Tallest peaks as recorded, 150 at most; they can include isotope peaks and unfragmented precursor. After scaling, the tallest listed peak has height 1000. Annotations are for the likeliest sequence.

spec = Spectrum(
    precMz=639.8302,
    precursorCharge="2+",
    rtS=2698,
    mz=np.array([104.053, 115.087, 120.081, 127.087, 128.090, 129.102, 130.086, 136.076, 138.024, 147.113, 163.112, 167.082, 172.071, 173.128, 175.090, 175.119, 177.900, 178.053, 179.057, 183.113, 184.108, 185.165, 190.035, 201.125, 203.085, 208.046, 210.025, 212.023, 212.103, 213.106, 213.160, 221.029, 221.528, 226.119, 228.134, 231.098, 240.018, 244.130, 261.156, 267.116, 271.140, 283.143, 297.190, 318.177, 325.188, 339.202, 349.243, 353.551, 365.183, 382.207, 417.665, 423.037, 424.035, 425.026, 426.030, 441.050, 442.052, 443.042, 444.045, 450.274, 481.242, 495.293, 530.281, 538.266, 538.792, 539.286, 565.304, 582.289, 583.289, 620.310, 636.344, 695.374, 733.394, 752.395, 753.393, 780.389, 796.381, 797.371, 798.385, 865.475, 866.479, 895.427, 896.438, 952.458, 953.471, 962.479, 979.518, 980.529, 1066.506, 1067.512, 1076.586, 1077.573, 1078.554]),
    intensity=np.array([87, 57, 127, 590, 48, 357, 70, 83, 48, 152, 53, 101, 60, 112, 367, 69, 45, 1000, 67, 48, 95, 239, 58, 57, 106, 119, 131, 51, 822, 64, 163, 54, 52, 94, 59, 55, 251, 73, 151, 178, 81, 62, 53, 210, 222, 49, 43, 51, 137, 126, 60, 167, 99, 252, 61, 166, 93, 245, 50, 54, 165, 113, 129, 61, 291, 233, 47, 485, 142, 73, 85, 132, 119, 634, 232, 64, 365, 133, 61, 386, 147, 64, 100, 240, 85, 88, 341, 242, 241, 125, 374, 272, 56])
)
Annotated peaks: immonium M 104.05, y1-H2O 129.10, y1-NH3 130.09, immonium Y 136.08, y1 147.11, a2 175.09, b2 203.09, y2-NH3 244.13, y2 261.16, y3 318.18, int(PNL) 325.19, int(PNLG) 382.21, y4 481.24, int(PNLGI) 495.29, y10-NH3++ 530.28, y10++ 538.79, y5 582.29, y5 isotope 583.29, y6 695.37, y7 752.40, y7 isotope 753.39, y8 865.48, y8 isotope 866.48, y9 979.52, y9 isotope 980.53
Call: AMPNLGITYGNK - 0.99
Elemental formula: C56H91N15O17S | Precursor error: +1.6 ppm | Intensity explained: 36% | Backbone bonds with an ion: 10 of 11 | Precursor neutral mass: 1277.646 Da

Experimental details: The digest was prepared with trypsin. Instrument: Q Exactive; fragmentation: HCD.